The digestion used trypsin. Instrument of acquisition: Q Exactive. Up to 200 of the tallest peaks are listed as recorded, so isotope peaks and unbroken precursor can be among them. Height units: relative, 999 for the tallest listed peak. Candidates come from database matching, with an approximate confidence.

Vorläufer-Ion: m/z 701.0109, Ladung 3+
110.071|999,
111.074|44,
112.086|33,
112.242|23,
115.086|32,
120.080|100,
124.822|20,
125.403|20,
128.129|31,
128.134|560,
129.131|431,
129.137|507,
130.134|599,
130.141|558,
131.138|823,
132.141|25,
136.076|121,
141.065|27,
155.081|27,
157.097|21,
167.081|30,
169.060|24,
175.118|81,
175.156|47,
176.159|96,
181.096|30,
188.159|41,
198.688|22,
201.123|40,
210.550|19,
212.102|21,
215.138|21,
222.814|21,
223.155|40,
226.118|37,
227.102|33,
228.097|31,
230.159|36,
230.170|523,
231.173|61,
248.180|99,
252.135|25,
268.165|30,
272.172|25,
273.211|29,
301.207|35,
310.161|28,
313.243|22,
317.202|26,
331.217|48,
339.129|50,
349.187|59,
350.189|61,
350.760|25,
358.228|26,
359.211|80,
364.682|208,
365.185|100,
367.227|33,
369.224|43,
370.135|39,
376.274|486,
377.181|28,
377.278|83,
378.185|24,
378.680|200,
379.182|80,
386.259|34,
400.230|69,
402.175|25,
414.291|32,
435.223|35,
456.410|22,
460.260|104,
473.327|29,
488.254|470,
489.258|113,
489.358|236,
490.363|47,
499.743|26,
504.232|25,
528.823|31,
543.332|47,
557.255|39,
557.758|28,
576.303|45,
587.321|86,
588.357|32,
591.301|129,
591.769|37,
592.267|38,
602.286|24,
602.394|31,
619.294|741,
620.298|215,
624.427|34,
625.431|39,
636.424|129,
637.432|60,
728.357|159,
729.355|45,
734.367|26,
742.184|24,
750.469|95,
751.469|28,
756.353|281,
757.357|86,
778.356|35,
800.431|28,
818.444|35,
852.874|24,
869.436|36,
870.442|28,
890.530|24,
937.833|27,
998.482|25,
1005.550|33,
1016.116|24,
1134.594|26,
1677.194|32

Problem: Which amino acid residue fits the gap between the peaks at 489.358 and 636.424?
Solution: Gap of 147.066 observed, consistent with residue mass 147.068 for phenylalanine (F).

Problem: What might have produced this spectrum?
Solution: [TMT6plex]-EEMHLEDS[Phospho]ANFIK[TMT6plex] [99%]

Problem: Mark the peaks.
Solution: 376.274 -> y1, 489.358 -> y2, 636.424 -> y3, 750.469 -> y4, 359.211 -> b1, 488.254 -> b2, 619.294 -> b3, 756.353 -> b4, 378.680 -> b4(2+), 869.436 -> b5, 435.223 -> b5(2+), 998.482 -> b6, 499.743 -> b6(2+), 557.255 -> b7(2+), 367.227 -> y4-NH3(2+), 890.530 -> y6-H3PO4, 1005.550 -> y7-H3PO4, 1134.594 -> y8-H3PO4, 591.769 -> b8-H3PO4(2+), 331.217 -> a1, 460.260 -> a2, 591.301 -> a3, 728.357 -> a4, 110.071 -> imm. H, 120.080 -> imm. F, 230.170 -> tag ion, 128.129 -> reporter ion, 128.134 -> reporter ion, 129.131 -> reporter ion, 129.137 -> reporter ion, 130.134 -> reporter ion, 130.141 -> reporter ion, 131.138 -> reporter ion, 111.074 -> imm. H+i, 132.141 -> reporter ion+i, 231.173 -> tag ion+i, 377.278 -> y1+i, 379.182 -> b4(2+)+i, 489.258 -> b2+i, 490.363 -> y2+i, 557.758 -> b7(2+)+i, 592.267 -> b8-H3PO4(2+)+i, 620.298 -> b3+i, 637.432 -> y3+i, 729.355 -> a4+i, 751.469 -> y4+i, 757.357 -> b4+i, 870.442 -> b5+i

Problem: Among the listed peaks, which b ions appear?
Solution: b1, b2, b3, b4, b5, b6 and b7.

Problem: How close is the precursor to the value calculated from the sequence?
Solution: With a calculated m/z of 701.0074, the error comes to +5.0 ppm.

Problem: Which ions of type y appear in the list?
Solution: y1, y2, y3 and y4.